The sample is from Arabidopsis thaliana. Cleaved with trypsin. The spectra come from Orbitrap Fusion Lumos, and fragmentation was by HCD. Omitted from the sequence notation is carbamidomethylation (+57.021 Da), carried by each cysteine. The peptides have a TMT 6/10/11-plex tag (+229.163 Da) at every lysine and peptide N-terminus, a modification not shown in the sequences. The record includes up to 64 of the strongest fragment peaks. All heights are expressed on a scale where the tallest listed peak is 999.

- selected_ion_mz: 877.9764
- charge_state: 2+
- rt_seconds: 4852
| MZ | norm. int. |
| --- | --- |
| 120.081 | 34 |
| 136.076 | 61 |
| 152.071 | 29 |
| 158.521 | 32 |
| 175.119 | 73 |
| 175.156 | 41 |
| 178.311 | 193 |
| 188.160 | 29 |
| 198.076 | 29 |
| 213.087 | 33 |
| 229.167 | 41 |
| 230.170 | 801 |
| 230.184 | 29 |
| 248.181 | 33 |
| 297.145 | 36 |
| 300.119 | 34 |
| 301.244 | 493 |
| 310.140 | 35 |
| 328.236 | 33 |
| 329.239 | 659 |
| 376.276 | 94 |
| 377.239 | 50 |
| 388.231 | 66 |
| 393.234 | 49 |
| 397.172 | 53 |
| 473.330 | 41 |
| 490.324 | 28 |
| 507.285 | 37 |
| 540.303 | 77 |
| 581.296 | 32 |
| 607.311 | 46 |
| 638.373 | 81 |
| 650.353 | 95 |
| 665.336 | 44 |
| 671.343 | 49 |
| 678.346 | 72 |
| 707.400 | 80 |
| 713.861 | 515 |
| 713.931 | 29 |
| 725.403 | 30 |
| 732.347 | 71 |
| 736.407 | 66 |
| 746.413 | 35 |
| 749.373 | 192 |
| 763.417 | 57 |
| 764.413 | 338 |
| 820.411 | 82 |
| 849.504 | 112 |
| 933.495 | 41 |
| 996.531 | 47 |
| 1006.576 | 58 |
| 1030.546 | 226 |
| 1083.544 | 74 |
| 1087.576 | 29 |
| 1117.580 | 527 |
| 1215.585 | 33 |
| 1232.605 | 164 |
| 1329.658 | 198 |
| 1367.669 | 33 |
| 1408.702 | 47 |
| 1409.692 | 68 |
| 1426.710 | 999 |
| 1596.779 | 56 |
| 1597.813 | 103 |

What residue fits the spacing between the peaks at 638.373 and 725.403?
The observed gap, 87.030, agrees with the residue mass of serine (S), 87.032.

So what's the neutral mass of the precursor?
1753.938 Da, found by subtracting 1.00728 from the m/z and multiplying the difference by 2.

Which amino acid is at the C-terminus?
It is arginine (R).

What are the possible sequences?
VPPDSPLAPQWYR, 99%

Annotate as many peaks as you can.
1426.710 y12, 230.170 tag ion, 329.239 b1, 1117.580 y9, 713.861 y12^2, 301.244 a1, 1030.546 y8, 1329.658 y11, 749.373 y5, 1232.605 y10, 820.411 y6, 638.373 b4, 707.400 b5-18, 175.119 y1, 732.347 y5-17, 1409.692 y12-17, 136.076 imm. Y, 1006.576 b8, 397.172 internal PPDS, 1408.702 y12-18, 607.311 internal PPDSPL, 665.336 y11^2, 933.495 y7, 310.140 internal PPD, 300.119 internal PDS, 213.087 internal PD, 1215.585 y10-17, 581.296 internal PDSPLA, 725.403 b5

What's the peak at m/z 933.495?
That's y7 at m/z 933.495, in other words the last 7 residues (LAPQWYR), charge 1+.